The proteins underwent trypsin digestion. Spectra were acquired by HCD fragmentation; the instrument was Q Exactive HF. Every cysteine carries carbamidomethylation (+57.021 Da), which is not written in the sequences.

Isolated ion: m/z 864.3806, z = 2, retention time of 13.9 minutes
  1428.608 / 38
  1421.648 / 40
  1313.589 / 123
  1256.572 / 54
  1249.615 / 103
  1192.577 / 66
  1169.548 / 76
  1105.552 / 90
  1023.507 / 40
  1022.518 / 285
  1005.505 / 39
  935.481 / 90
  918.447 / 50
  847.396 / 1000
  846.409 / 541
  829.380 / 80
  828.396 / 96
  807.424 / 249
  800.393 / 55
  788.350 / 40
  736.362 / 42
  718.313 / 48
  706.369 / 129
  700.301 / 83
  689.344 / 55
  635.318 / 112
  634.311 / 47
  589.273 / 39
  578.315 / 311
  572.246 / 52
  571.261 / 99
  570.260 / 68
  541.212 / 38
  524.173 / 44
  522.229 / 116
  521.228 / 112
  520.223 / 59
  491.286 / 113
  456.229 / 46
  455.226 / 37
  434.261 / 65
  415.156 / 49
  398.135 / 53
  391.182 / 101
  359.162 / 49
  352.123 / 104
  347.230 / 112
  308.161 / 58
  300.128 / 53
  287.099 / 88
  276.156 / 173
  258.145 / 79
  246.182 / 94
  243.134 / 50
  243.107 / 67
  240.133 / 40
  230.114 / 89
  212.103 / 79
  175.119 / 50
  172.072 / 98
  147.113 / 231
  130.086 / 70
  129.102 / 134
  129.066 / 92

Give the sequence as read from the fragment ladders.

Precursor m/z = 864.3806, charge = 2+, neutral mass = 1726.747 Da.

From a start of water plus a proton (19.018), the y ions read from the C-terminal end:
y1 147.113: +128.095 = K
y2 246.182: +99.069 = V
y3 347.230: +101.048 = T
y4 434.261: +87.031 = S
y5 491.286: +57.025 = G
y6 578.315: +87.029 = S
y7 706.369: +128.054 = Q
y8 807.424: +101.055 = T
y9 935.481: +128.057 = Q
y10 1022.518: +87.037 = S
y11 1169.548: +147.030 = M(+15.99)
y12 1256.572: +87.024 = S
y13 1313.589: +57.017 = G
y14 1428.608: +115.019 = D
Mass difference, last y ion to MH+: 299.15 = maybe L/I + W; order not shown

b series read N-terminus first; origin at a proton (1.007):
b? 129.066: +128.059 = maybe Q, or A + G; order not shown
b? 243.107: +114.041 = N
b? 300.128: +57.021 = G
b? 415.156: +115.028 = D

What the steps support is <128.059>NGDGSM[+15.9949]SQTQSGSTVK; they leave the rest open.

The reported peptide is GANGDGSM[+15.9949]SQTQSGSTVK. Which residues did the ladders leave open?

128.059 = GA (calculated 128.059)
The whole peptide comes to 1726.743 Da, against 1726.747 measured.

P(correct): 99%
Interpreted peaks: 147.11 -> y1 | 246.18 -> y2 | 347.23 -> y3 | 434.26 -> y4 | 491.29 -> y5 | 578.32 -> y6 | 706.37 -> y7 | 807.42 -> y8 | 935.48 -> y9 | 1022.52 -> y10 | 1169.55 -> y11 | 1256.57 -> y12 | 1313.59 -> y13 | 1428.61 -> y14 | 129.07 -> b2 | 243.11 -> b3 | 300.13 -> b4 | 415.16 -> b5 | 129.10 -> y1-H2O | 130.09 -> y1-NH3 | 689.34 -> y7-NH3 | 918.45 -> y9-NH3 | 1005.51 -> y10-NH3 | 1105.55 -> y11-CH4SO | 1192.58 -> y12-CH4SO | 1421.65 -> y15-CH4SO | 398.14 -> b5-NH3 | 287.10 -> int NGD